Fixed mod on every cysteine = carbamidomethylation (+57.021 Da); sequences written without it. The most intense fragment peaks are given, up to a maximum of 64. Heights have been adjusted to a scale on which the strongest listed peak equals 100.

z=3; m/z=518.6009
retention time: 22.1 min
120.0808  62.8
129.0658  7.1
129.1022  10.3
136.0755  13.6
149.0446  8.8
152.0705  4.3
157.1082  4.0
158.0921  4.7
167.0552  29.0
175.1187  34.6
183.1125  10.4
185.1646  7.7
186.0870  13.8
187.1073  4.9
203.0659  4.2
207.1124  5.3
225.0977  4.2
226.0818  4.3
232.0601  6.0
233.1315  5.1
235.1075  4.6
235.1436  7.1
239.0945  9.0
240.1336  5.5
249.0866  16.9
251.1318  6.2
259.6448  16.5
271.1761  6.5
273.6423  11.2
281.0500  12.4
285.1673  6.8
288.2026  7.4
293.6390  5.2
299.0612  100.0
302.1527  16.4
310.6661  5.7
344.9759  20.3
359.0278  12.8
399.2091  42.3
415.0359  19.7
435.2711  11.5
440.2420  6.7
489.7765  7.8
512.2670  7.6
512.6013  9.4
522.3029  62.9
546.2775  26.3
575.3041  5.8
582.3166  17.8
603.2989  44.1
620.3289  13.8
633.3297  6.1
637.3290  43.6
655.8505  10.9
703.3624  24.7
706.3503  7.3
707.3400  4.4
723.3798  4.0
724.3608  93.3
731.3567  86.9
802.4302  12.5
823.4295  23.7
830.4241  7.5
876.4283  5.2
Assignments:
y1 +R: 175.1187
y2 +I: 288.2026
y3 +F: 435.2711
y4 +S: 522.3029
y5 +N[Deamidated]: 637.3290
y6 +S: 724.3608
y7 +V: 823.4295
b2 +RQ: 285.1673
b3 +N: 399.2091
b4 +F: 546.2775
b4(2+): 273.6423
b5 +G: 603.2989
b5(2+): 302.1527
b6 +Q: 731.3567
b7 +V: 830.4241
y1-H2O: 157.1082
y1-NH3: 158.0921
y2-NH3: 271.1761
y6-H2O: 706.3503
y6-NH3: 707.3400
b5-NH3(2+): 293.6390
a5: 575.3041
a6: 703.3624
a7: 802.4302
int. GQ: 186.0870
int. VS: 187.1073
int. SN[Deamidated]: 203.0659
int. SF-CO: 207.1124
int. SF: 235.1075
immonium F: 120.0808
Top hit: RQNFGQVSN[Deamidated]SFIR, probability 99%
Theoretical neutral mass: 1552.7746 Da; Mass error: +4.0 ppm; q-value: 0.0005; Measured neutral mass: 1552.781 Da; Order not fixed by the main ion series: R1-Q2

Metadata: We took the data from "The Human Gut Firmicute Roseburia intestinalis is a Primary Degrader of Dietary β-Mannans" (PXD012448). Taxonomy: Roseburia intestinalis L1-82. Recorded for this sample: strain: L1-82; genome: PRJNA30005; medium: YCFA with 0.5% glucose; time: mid-exponential phase. Digestion was done with trypsin. MS2 spectra: HCD, acquired on Q Exactive.